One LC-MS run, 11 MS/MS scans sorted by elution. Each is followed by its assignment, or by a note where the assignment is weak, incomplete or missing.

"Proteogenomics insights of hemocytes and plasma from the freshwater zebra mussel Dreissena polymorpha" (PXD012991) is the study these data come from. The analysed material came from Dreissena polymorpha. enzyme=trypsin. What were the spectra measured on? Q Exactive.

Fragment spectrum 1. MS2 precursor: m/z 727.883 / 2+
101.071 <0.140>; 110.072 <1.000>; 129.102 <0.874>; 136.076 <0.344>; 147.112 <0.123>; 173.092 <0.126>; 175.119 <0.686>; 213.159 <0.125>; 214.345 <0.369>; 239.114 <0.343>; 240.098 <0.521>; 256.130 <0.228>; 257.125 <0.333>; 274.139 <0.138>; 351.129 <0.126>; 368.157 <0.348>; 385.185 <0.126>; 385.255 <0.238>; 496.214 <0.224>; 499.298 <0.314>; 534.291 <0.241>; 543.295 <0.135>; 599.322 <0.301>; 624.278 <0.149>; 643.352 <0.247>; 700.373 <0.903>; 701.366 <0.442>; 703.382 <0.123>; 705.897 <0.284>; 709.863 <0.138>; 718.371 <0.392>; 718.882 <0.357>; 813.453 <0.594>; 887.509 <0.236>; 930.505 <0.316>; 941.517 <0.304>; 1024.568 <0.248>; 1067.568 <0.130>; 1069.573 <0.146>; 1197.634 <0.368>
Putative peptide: QQQQQLGGSPINR at M+1 99%
Matched intensity: 50%
Species: Dreissena polymorpha
Neutral mass: 1453.751 Da (M+1 peak)
Peak identities:
101.071 <0.140> a1; 110.072 <1.000> ?; 129.102 <0.874> ?; 136.076 <0.344> ?; 147.112 <0.123> ?; 173.092 <0.126> ?; 175.119 <0.686> y1; 213.159 <0.125> ?; 214.345 <0.369> ?; 239.114 <0.343> b2-H2O; 240.098 <0.521> b2-NH3; 256.130 <0.228> ?; 257.125 <0.333> b2; 274.139 <0.138> ?; 351.129 <0.126> ?; 368.157 <0.348> b3-NH3; 385.185 <0.126> b3; 385.255 <0.238> ?; 496.214 <0.224> b4-NH3; 499.298 <0.314> y4; 534.291 <0.241> ?; 543.295 <0.135> ?; 599.322 <0.301> y11²⁺; 624.278 <0.149> b5-NH3; 643.352 <0.247> y6; 700.373 <0.903> y7; 701.366 <0.442> ?; 703.382 <0.123> ?; 705.897 <0.284> ?; 709.863 <0.138> ?; 718.371 <0.392> parent-H2O²⁺; 718.882 <0.357> ?; 813.453 <0.594> y8; 887.509 <0.236> ?; 930.505 <0.316> ?; 941.517 <0.304> y9; 1024.568 <0.248> ?; 1067.568 <0.130> ?; 1069.573 <0.146> y10; 1197.634 <0.368> y11

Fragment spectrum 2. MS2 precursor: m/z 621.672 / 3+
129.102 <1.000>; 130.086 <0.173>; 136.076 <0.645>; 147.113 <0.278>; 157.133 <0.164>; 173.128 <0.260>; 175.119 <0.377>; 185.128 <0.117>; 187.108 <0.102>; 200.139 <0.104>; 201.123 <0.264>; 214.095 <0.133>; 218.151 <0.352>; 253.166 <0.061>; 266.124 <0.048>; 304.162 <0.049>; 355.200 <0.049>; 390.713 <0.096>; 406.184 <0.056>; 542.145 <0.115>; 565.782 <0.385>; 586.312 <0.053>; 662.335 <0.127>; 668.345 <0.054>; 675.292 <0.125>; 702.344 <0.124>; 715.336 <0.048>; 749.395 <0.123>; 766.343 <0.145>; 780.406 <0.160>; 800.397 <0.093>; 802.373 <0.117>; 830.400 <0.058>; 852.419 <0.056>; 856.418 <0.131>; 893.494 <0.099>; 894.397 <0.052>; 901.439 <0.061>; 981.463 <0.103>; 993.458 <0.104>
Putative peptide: KLMHQAAILGHSIEDAK at M+1 90%
Matched intensity: 43%
Species: Dreissena polymorpha
Neutral mass: 1861.994 Da (M+1 peak)
Peak identities:
129.102 <1.000> y1-H2O; 130.086 <0.173> y1-NH3; 136.076 <0.645> ?; 147.113 <0.278> y1; 157.133 <0.164> ?; 173.128 <0.260> ?; 175.119 <0.377> ?; 185.128 <0.117> ?; 187.108 <0.102> ?; 200.139 <0.104> y2-H2O; 201.123 <0.264> y2-NH3; 214.095 <0.133> ?; 218.151 <0.352> y2; 253.166 <0.061> ?; 266.124 <0.048> ?; 304.162 <0.049> ?; 355.200 <0.049> b6²⁺; 390.713 <0.096> b7²⁺; 406.184 <0.056> ?; 542.145 <0.115> ?; 565.782 <0.385> ?; 586.312 <0.053> ?; 662.335 <0.127> y6; 668.345 <0.054> y13-NH3²⁺; 675.292 <0.125> ?; 702.344 <0.124> ?; 715.336 <0.048> ?; 749.395 <0.123> ?; 766.343 <0.145> ?; 780.406 <0.160> b7; 800.397 <0.093> ?; 802.373 <0.117> ?; 830.400 <0.058> ?; 852.419 <0.056> ?; 856.418 <0.131> y8; 893.494 <0.099> b8; 894.397 <0.052> ?; 901.439 <0.061> ?; 981.463 <0.103> ?; 993.458 <0.104> ?

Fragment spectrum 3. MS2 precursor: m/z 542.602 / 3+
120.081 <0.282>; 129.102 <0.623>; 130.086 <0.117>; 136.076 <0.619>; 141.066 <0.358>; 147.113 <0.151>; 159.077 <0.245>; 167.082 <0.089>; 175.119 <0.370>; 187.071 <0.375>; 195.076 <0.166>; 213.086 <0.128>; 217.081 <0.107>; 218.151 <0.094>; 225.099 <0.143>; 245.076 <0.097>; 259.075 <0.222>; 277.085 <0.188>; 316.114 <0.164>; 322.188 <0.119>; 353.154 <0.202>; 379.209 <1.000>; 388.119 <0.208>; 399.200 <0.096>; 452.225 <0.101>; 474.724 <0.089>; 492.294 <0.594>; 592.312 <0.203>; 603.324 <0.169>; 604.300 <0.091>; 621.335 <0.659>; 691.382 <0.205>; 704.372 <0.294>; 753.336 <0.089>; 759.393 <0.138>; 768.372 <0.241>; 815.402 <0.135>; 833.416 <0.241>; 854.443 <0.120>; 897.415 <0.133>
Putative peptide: SHQVTSMYVC[+57.0215]TLAK at M+1 99%
Matched intensity: 28%
Species: Dreissena polymorpha
Neutral mass: 1624.784 Da (M+1 peak)
Peak identities:
120.081 <0.282> ?; 129.102 <0.623> y1-H2O; 130.086 <0.117> y1-NH3; 136.076 <0.619> immonium Y; 141.066 <0.358> ?; 147.113 <0.151> y1; 159.077 <0.245> ?; 167.082 <0.089> ?; 175.119 <0.370> ?; 187.071 <0.375> ?; 195.076 <0.166> ?; 213.086 <0.128> ?; 217.081 <0.107> ?; 218.151 <0.094> y2; 225.099 <0.143> b2; 245.076 <0.097> ?; 259.075 <0.222> ?; 277.085 <0.188> ?; 316.114 <0.164> ?; 322.188 <0.119> ?; 353.154 <0.202> b3; 379.209 <1.000> ?; 388.119 <0.208> ?; 399.200 <0.096> ?; 452.225 <0.101> b4; 474.724 <0.089> ?; 492.294 <0.594> ?; 592.312 <0.203> y5; 603.324 <0.169> ?; 604.300 <0.091> ?; 621.335 <0.659> ?; 691.382 <0.205> y6; 704.372 <0.294> ?; 753.336 <0.089> b7-H2O; 759.393 <0.138> ?; 768.372 <0.241> ?; 815.402 <0.135> ?; 833.416 <0.241> ?; 854.443 <0.120> y7; 897.415 <0.133> ?

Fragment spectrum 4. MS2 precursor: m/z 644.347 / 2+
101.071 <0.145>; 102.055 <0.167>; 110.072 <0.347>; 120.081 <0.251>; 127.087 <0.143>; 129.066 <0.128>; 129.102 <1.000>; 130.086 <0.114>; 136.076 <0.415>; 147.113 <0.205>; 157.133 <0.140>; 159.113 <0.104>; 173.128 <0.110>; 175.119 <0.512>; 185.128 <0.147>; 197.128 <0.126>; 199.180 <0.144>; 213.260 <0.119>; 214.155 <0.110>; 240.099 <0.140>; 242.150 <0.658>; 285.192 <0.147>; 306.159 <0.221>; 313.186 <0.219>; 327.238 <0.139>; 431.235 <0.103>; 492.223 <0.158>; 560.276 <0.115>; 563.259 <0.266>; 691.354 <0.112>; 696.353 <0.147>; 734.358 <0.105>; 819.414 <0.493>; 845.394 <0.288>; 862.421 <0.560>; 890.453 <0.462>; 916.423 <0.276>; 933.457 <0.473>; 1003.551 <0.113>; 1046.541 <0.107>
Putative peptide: AGIIAGAK[+43.0058]AGEMR 85%
Matched intensity: 48%
Species: Dreissena polymorpha
Neutral mass: 1286.679 Da
Peak identities:
101.071 <0.145> a2; 102.055 <0.167> immonium E; 110.072 <0.347> ?; 120.081 <0.251> ?; 127.087 <0.143> ?; 129.066 <0.128> b2; 129.102 <1.000> ?; 130.086 <0.114> ?; 136.076 <0.415> ?; 147.113 <0.205> ?; 157.133 <0.140> int. IA-CO; 159.113 <0.104> ?; 173.128 <0.110> ?; 175.119 <0.512> y1; 185.128 <0.147> int. IA; 197.128 <0.126> ?; 199.180 <0.144> ?; 213.260 <0.119> ?; 214.155 <0.110> a3; 240.099 <0.140> ?; 242.150 <0.658> b3; 285.192 <0.147> ?; 306.159 <0.221> y2; 313.186 <0.219> int. IAGA; 327.238 <0.139> ?; 431.235 <0.103> ?; 492.223 <0.158> y4; 560.276 <0.115> ?; 563.259 <0.266> y5; 691.354 <0.112> ?; 696.353 <0.147> ?; 734.358 <0.105> y6; 819.414 <0.493> ?; 845.394 <0.288> y8-NH3; 862.421 <0.560> y8; 890.453 <0.462> ?; 916.423 <0.276> y9-NH3; 933.457 <0.473> y9; 1003.551 <0.113> ?; 1046.541 <0.107> y10

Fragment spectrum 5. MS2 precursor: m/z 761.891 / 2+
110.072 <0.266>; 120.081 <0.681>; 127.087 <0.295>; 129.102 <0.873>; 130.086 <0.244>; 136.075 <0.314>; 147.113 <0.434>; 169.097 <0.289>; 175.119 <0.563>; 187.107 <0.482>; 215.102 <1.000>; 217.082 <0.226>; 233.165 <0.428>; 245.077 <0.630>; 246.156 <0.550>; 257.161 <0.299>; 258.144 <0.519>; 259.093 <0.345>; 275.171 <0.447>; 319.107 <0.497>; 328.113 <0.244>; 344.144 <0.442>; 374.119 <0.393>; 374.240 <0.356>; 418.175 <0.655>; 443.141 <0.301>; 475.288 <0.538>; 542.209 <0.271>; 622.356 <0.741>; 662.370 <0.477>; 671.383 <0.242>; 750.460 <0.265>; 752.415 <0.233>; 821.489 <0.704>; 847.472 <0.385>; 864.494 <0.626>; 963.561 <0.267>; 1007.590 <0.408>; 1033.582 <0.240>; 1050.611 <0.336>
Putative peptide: VDEESVAK[+43.0058]FTVQK 85%
Matched intensity: 58%
Species: Dreissena polymorpha
Neutral mass: 1521.767 Da
Peak identities:
110.072 <0.266> ?; 120.081 <0.681> immonium F; 127.087 <0.295> ?; 129.102 <0.873> y1-H2O; 130.086 <0.244> y1-NH3; 136.075 <0.314> ?; 147.113 <0.434> y1; 169.097 <0.289> ?; 175.119 <0.563> ?; 187.107 <0.482> a2; 215.102 <1.000> b2; 217.082 <0.226> int. ES; 233.165 <0.428> ?; 245.077 <0.630> int. DE; 246.156 <0.550> ?; 257.161 <0.299> y2-H2O; 258.144 <0.519> y2-NH3; 259.093 <0.345> int. EE; 275.171 <0.447> y2; 319.107 <0.497> ?; 328.113 <0.244> ?; 344.144 <0.442> b3; 374.119 <0.393> int. DEE; 374.240 <0.356> y3; 418.175 <0.655> ?; 443.141 <0.301> ?; 475.288 <0.538> y4; 542.209 <0.271> b5-H2O; 622.356 <0.741> y5; 662.370 <0.477> ?; 671.383 <0.242> ?; 750.460 <0.265> ?; 752.415 <0.233> ?; 821.489 <0.704> ?; 847.472 <0.385> y7-NH3; 864.494 <0.626> y7; 963.561 <0.267> y8; 1007.590 <0.408> ?; 1033.582 <0.240> ?; 1050.611 <0.336> ?

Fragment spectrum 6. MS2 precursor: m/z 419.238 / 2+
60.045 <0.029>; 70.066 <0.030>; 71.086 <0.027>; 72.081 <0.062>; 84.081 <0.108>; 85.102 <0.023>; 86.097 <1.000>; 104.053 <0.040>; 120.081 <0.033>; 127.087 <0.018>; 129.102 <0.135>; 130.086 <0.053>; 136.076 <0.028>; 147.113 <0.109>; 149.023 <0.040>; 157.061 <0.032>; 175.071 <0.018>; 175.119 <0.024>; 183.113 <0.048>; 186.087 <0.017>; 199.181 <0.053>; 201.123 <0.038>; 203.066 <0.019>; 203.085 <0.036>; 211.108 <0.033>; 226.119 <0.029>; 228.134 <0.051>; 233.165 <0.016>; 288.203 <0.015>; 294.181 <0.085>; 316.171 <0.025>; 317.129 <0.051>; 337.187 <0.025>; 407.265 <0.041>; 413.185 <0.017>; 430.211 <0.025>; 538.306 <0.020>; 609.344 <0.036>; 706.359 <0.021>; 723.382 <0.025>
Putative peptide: LNAMLFK at M+1 99%
Matched intensity: 77%
Species: Dreissena polymorpha
Neutral mass: 836.461 Da (M+1 peak)
Peak identities:
60.045 <0.029> ?; 70.066 <0.030> ?; 71.086 <0.027> ?; 72.081 <0.062> ?; 84.081 <0.108> immonium K-NH3; 85.102 <0.023> ?; 86.097 <1.000> immonium L/I; 104.053 <0.040> immonium M; 120.081 <0.033> immonium F; 127.087 <0.018> ?; 129.102 <0.135> y1-H2O; 130.086 <0.053> y1-NH3; 136.076 <0.028> ?; 147.113 <0.109> y1; 149.023 <0.040> ?; 157.061 <0.032> ?; 175.071 <0.018> ?; 175.119 <0.024> ?; 183.113 <0.048> ?; 186.087 <0.017> int. NA; 199.181 <0.053> ?; 201.123 <0.038> ?; 203.066 <0.019> ?; 203.085 <0.036> int. AM; 211.108 <0.033> b2-NH3; 226.119 <0.029> ?; 228.134 <0.051> b2; 233.165 <0.016> ?; 288.203 <0.015> ?; 294.181 <0.085> y2; 316.171 <0.025> int. AML; 317.129 <0.051> int. NAM; 337.187 <0.025> ?; 407.265 <0.041> y3; 413.185 <0.017> b4-NH3; 430.211 <0.025> b4; 538.306 <0.020> y4; 609.344 <0.036> y5; 706.359 <0.021> y6-NH3; 723.382 <0.025> y6

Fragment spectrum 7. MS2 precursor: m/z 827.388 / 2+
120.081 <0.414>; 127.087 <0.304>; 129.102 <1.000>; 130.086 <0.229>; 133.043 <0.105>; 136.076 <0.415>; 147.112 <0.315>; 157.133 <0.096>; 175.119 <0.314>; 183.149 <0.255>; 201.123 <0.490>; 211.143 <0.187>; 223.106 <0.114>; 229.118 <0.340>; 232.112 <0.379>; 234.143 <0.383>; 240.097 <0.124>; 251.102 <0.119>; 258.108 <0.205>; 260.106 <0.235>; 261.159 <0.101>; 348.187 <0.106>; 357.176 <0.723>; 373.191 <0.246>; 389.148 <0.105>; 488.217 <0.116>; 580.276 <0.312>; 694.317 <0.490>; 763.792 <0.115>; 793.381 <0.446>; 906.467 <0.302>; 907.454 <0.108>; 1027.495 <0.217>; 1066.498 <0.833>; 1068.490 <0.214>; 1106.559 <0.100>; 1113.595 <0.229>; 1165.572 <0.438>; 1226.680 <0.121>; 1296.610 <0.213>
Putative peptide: VEQMVC[+57.0215]LVNC[+57.0215]SVSK at M+1 90%
Matched intensity: 69%
Neutral mass: 1652.761 Da (M+1 peak)
Peak identities:
120.081 <0.414> ?; 127.087 <0.304> ?; 129.102 <1.000> y1-H2O; 130.086 <0.229> y1-NH3; 133.043 <0.105> immonium C(cam); 136.076 <0.415> ?; 147.112 <0.315> y1; 157.133 <0.096> ?; 175.119 <0.314> ?; 183.149 <0.255> ?; 201.123 <0.490> a2; 211.143 <0.187> ?; 223.106 <0.114> ?; 229.118 <0.340> b2; 232.112 <0.379> int. QM-CO; 234.143 <0.383> y2; 240.097 <0.124> int. EQ-H2O; 251.102 <0.119> ?; 258.108 <0.205> int. EQ; 260.106 <0.235> int. QM; 261.159 <0.101> ?; 348.187 <0.106> ?; 357.176 <0.723> b3; 373.191 <0.246> int. VC[+57.0215]L; 389.148 <0.105> int. EQM; 488.217 <0.116> b4; 580.276 <0.312> y5; 694.317 <0.490> y6; 763.792 <0.115> ?; 793.381 <0.446> y7; 906.467 <0.302> y8; 907.454 <0.108> ?; 1027.495 <0.217> ?; 1066.498 <0.833> y9; 1068.490 <0.214> ?; 1106.559 <0.100> ?; 1113.595 <0.229> ?; 1165.572 <0.438> y10; 1226.680 <0.121> ?; 1296.610 <0.213> y11

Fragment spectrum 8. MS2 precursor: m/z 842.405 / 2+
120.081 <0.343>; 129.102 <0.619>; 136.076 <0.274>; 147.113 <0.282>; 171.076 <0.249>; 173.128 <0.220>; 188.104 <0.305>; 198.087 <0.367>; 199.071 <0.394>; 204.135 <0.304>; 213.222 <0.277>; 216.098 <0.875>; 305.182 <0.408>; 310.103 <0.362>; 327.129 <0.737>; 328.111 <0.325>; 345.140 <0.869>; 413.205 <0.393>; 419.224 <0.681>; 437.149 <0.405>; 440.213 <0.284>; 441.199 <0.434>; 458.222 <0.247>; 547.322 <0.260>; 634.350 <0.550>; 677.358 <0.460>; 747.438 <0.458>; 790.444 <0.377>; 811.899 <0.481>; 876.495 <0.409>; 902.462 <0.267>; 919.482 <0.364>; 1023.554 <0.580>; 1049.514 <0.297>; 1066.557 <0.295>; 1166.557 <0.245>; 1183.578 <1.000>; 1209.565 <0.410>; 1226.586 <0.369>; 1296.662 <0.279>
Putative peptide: QSEIC[+57.0215]FELSK[+43.0058]NTGK 85%
Matched intensity: 64%
Species: Dreissena polymorpha
Neutral mass: 1682.795 Da
Peak identities:
120.081 <0.343> immonium F; 129.102 <0.619> y1-H2O; 136.076 <0.274> ?; 147.113 <0.282> y1; 171.076 <0.249> ?; 173.128 <0.220> ?; 188.104 <0.305> a2; 198.087 <0.367> b2-H2O; 199.071 <0.394> b2-NH3; 204.135 <0.304> y2; 213.222 <0.277> ?; 216.098 <0.875> b2; 305.182 <0.408> y3; 310.103 <0.362> ?; 327.129 <0.737> b3-H2O; 328.111 <0.325> b3-NH3; 345.140 <0.869> b3; 413.205 <0.393> ?; 419.224 <0.681> y4; 437.149 <0.405> int. C[+57.0215]FE; 440.213 <0.284> b4-H2O; 441.199 <0.434> b4-NH3; 458.222 <0.247> b4; 547.322 <0.260> ?; 634.350 <0.550> ?; 677.358 <0.460> y6; 747.438 <0.458> ?; 790.444 <0.377> y7; 811.899 <0.481> ?; 876.495 <0.409> ?; 902.462 <0.267> y8-NH3; 919.482 <0.364> y8; 1023.554 <0.580> ?; 1049.514 <0.297> y9-NH3; 1066.557 <0.295> y9; 1166.557 <0.245> ?; 1183.578 <1.000> ?; 1209.565 <0.410> y10-NH3; 1226.586 <0.369> y10; 1296.662 <0.279> ?

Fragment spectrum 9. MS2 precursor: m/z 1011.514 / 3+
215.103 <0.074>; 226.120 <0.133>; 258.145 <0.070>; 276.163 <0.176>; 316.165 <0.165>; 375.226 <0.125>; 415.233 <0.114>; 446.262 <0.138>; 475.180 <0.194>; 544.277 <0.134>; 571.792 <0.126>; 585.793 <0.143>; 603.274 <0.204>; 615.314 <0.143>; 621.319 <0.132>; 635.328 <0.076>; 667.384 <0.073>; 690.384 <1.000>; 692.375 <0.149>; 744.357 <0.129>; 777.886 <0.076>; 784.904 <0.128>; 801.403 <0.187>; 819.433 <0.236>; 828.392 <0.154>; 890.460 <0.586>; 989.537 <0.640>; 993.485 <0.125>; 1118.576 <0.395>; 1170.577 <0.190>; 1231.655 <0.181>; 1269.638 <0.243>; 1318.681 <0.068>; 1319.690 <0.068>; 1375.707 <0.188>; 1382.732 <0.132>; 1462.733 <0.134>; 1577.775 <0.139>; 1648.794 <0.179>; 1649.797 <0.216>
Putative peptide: TGSNDKPQKDVVIADSGSLEVAEPFAVEK at M+2 99%
Matched intensity: 86%
Species: Dreissena polymorpha
Neutral mass: 3031.520 Da (M+2 peak)
Peak identities:
215.103 <0.074> int. DV; 226.120 <0.133> int. PQ; 258.145 <0.070> y2-H2O; 276.163 <0.176> ?; 316.165 <0.165> int. PFA; 375.226 <0.125> y3; 415.233 <0.114> int. PFAV; 446.262 <0.138> y4; 475.180 <0.194> b5; 544.277 <0.134> int. PFAVE; 571.792 <0.126> ?; 585.793 <0.143> b11²⁺; 603.274 <0.204> b6; 615.314 <0.143> ?; 621.319 <0.132> ?; 635.328 <0.076> b12²⁺; 667.384 <0.073> int. PQKDVV; 690.384 <1.000> y6; 692.375 <0.149> ?; 744.357 <0.129> ?; 777.886 <0.076> ?; 784.904 <0.128> b15²⁺; 801.403 <0.187> y7-H2O; 819.433 <0.236> y7; 828.392 <0.154> b8; 890.460 <0.586> y8; 989.537 <0.640> y9; 993.485 <0.125> ?; 1118.576 <0.395> y10; 1170.577 <0.190> b11; 1231.655 <0.181> y11; 1269.638 <0.243> b12; 1318.681 <0.068> y12; 1319.690 <0.068> y12 iso1; 1375.707 <0.188> y13; 1382.732 <0.132> b13; 1462.733 <0.134> y14; 1577.775 <0.139> y15; 1648.794 <0.179> y16; 1649.797 <0.216> y16 iso1

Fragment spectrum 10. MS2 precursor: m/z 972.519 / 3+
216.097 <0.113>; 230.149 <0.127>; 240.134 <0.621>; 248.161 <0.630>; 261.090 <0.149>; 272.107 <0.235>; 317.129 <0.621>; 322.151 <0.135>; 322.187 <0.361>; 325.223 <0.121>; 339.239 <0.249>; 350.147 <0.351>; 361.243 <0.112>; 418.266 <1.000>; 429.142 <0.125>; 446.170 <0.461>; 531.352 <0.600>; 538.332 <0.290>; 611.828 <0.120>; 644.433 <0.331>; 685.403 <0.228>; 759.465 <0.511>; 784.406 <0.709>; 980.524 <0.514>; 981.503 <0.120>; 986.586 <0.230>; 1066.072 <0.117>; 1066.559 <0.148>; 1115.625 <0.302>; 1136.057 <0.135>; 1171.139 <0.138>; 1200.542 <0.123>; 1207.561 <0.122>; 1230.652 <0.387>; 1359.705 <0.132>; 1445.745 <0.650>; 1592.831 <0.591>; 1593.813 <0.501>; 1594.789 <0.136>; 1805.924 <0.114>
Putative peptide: ANMEKPIPVKN[+0.9840]VFSQDENIDIIGITK at M+1 45%; ANMEKPIPVKNVFSQDENIDIIGITK at M+2 30%; ANMEKPIPVKNVFSQ[+0.9840]DENIDIIGITK at M+1 15%
Species: Dreissena polymorpha
Neutral mass: 2914.535 Da (M+1 peak)
Peak identities for the first candidate:
216.097 <0.113> int. SQ; 230.149 <0.127> y2-H2O; 240.134 <0.621> ?; 248.161 <0.630> y2; 261.090 <0.149> int. ME; 272.107 <0.235> ?; 317.129 <0.621> b3; 322.151 <0.135> ?; 322.187 <0.361> ?; 325.223 <0.121> int. PVK; 339.239 <0.249> int. KPI; 350.147 <0.351> ?; 361.243 <0.112> y3; 418.266 <1.000> y4; 429.142 <0.125> b4-NH3; 446.170 <0.461> b4; 531.352 <0.600> y5; 538.332 <0.290> ?; 611.828 <0.120> ?; 644.433 <0.331> y6; 685.403 <0.228> ?; 759.465 <0.511> y7; 784.406 <0.709> b7; 980.524 <0.514> b9; 981.503 <0.120> ?; 986.586 <0.230> y9; 1066.072 <0.117> y19²⁺; 1066.559 <0.148> ?; 1115.625 <0.302> y10; 1136.057 <0.135> b20²⁺; 1171.139 <0.138> y21²⁺; 1200.542 <0.123> ?; 1207.561 <0.122> ?; 1230.652 <0.387> y11; 1359.705 <0.132> ?; 1445.745 <0.650> y13; 1592.831 <0.591> y14; 1593.813 <0.501> ?; 1594.789 <0.136> ?; 1805.924 <0.114> ?

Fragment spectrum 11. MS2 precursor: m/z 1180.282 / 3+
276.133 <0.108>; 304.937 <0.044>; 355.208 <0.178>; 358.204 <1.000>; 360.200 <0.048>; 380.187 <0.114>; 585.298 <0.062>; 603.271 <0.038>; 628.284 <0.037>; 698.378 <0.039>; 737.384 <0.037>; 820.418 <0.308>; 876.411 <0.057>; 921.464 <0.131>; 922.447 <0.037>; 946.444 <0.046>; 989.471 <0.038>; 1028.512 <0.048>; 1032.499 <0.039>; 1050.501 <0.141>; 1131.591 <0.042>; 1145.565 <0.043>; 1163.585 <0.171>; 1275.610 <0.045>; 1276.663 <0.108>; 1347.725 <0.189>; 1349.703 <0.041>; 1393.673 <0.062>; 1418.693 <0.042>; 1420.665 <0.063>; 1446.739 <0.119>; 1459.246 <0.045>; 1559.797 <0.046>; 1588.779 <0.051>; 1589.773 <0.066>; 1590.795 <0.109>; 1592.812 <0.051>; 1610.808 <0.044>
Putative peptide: DLRAELKC[+57.0215]ETSGNFENLLVALLETPINYDAK at M+2 90%
Matched intensity: 34%
Neutral mass: 3537.824 Da (M+2 peak)
Peak identities:
276.133 <0.108> ?; 304.937 <0.044> ?; 355.208 <0.178> ?; 358.204 <1.000> ?; 360.200 <0.048> ?; 380.187 <0.114> ?; 585.298 <0.062> b5; 603.271 <0.038> int. PINYD; 628.284 <0.037> ?; 698.378 <0.039> b6; 737.384 <0.037> ?; 820.418 <0.308> y7; 876.411 <0.057> ?; 921.464 <0.131> y8; 922.447 <0.037> ?; 946.444 <0.046> ?; 989.471 <0.038> b17²⁺; 1028.512 <0.048> ?; 1032.499 <0.039> y9-H2O; 1050.501 <0.141> y9; 1131.591 <0.042> ?; 1145.565 <0.043> y10-H2O; 1163.585 <0.171> y10; 1275.610 <0.045> ?; 1276.663 <0.108> y11; 1347.725 <0.189> y12; 1349.703 <0.041> ?; 1393.673 <0.062> ?; 1418.693 <0.042> ?; 1420.665 <0.063> ?; 1446.739 <0.119> ?; 1459.246 <0.045> ?; 1559.797 <0.046> ?; 1588.779 <0.051> ?; 1589.773 <0.066> ?; 1590.795 <0.109> ?; 1592.812 <0.051> ?; 1610.808 <0.044> ?